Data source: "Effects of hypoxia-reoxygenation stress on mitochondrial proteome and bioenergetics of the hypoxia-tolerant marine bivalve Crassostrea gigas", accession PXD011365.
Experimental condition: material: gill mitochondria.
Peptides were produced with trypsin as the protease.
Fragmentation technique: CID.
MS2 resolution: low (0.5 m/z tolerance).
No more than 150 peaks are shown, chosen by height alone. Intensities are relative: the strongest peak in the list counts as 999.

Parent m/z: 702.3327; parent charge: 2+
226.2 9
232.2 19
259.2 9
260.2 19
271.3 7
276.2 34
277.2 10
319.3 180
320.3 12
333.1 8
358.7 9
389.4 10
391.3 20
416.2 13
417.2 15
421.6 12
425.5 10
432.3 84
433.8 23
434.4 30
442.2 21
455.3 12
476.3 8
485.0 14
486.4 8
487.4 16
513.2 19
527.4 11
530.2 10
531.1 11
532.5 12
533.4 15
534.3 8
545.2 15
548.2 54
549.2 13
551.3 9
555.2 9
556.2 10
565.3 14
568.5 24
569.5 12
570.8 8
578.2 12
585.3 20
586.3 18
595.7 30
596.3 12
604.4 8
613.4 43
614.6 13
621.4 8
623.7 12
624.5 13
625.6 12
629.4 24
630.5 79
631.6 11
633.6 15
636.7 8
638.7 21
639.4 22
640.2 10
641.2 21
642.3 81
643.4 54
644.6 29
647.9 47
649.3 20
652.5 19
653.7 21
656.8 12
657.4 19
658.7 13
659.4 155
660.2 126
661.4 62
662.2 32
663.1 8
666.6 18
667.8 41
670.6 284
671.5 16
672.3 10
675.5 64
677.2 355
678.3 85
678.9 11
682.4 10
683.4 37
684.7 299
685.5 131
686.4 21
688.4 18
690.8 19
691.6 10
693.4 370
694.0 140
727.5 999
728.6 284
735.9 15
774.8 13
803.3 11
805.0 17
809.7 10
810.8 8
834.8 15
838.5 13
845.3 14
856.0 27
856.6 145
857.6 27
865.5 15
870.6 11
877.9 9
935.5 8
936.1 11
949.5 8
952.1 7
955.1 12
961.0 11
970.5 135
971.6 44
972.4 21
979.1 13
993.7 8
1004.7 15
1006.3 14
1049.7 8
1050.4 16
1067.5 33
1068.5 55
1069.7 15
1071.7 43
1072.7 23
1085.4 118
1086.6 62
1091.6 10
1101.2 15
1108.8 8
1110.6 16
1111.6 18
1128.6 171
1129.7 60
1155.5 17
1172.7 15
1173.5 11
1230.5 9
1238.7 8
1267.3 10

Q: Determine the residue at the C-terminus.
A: Arginine (R).

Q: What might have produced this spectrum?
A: {"M[Oxidation]QGTNEPPTISGR": "99%"}

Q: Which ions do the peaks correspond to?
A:
727.5  y7
693.4  p-H2O 2+
677.2  b6
728.6  y7 13C
319.3  y3
1128.6  y11
659.4  b6-H2O
856.6  y8
970.5  y9
1085.4  b10
678.3  b6 13C
432.3  y4
630.5  y6
1086.6  b10 13C
1129.7  y11 13C
1068.5  b10-NH3
548.2  b5
971.6  y9 13C
613.4  y6-NH3
1071.7  y10
276.2  b2
1067.5  b10-H2O
434.4  b4
857.6  y8 13C
1072.7  y10 13C
649.3  a6
1069.7  b10-NH3 13C
614.6  y6-NH3 13C
549.2  b5 13C
631.6  y6 13C

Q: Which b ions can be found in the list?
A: b2, b4, b5, b6 and b10.

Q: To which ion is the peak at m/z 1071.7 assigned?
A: m/z 1071.7 = y10; the last 10 residues (TNEPPTISGR), charge 1+.

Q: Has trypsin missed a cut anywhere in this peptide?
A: No missed cleavages.

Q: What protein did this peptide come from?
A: Uncharacterized protein (A0A8W8HLD2), residues 1 to 13.